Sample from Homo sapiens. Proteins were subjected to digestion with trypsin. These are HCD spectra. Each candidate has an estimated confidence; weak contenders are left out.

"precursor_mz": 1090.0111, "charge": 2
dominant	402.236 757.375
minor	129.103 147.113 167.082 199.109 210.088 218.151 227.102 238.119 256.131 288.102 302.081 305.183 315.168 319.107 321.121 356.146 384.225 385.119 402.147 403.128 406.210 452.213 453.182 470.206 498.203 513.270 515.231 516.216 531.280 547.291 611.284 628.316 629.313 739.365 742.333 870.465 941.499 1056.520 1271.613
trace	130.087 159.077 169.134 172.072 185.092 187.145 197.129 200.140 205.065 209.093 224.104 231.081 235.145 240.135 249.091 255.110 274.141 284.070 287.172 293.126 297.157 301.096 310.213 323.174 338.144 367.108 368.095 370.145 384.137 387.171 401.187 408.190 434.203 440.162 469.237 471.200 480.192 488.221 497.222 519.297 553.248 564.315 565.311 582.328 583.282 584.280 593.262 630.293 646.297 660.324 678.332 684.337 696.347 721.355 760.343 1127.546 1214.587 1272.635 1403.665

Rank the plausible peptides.
NGM(ox)TLLMMGSADALPEEPSAK
Match probability: 0.99

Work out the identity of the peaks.
147.11 [y1], 218.15 [y2], 305.18 [y3], 402.24 [y4], 531.28 [y5], 660.32 [y6], 757.38 [y7], 870.47 [y8], 941.50 [y9], 1056.52 [y10], 1214.59 [y12], 1271.61 [y13], 172.07 [b2], 319.11 [b3], 129.10 [y1-H2O], 130.09 [y1-NH3], 200.14 [y2-H2O], 287.17 [y3-H2O], 384.23 [y4-H2O], 513.27 [y5-H2O], 739.37 [y7-H2O], 255.11 [b3-CH4SO], 301.10 [b3-H2O], 302.08 [b3-NH3], 402.15 [b4-H2O], 403.13 [b4-NH3], 515.23 [b5-H2O], 516.22 [b5-NH3], 582.33 [b6-CH4SO], 628.32 [b6-H2O], 760.34 [b7-NH3], 159.08 [internal-SA], 167.08 [internal-PS-H2O], 185.09 [internal-PS], 199.11 [internal-PE-CO], 205.07 [internal-GM(ox)], 209.09 [internal-PE-H2O], 227.10 [internal-PE], 231.08 [internal-M(ox)T-H2O], 238.12 [internal-PSA-H2O], 249.09 [internal-M(ox)T], 256.13 [internal-PSA], 356.15 [internal-PEE]

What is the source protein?
Ubiquitin carboxyl-terminal hydrolase 14 (USP14, P54578), residues 65 to 85.